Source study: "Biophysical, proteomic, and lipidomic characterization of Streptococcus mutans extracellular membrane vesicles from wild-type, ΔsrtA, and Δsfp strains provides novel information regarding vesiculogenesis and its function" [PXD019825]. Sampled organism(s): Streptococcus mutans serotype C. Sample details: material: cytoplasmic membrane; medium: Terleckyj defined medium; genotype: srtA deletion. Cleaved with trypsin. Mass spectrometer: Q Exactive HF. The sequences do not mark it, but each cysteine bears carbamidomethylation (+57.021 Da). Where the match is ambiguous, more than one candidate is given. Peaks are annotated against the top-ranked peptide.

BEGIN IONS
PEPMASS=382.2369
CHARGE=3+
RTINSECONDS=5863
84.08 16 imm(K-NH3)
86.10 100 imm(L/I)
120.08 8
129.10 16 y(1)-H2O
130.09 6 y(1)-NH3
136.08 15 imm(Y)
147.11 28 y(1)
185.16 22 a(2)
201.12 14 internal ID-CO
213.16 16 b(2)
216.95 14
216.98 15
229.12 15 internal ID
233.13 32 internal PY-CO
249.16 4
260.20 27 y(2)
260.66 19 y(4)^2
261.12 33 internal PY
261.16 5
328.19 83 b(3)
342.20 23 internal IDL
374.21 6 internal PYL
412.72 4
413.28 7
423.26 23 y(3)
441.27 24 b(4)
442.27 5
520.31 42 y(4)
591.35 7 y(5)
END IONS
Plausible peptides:
- VIDLLAPYLK - 99%
Modified residues: none; Molecular formula: C56H93N11O14; Calculated monoisotopic mass: 1143.6903 Da; Precursor error: -1.3 ppm; Intensity explained: 90%; Bonds covered: 8 of 9; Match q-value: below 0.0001; Protein match: ATP synthase subunit beta (atpD, P95789); Taxon: Streptococcus mutans; Precursor neutral mass: 1143.689 Da; Residues the ladder does not order: V1-I2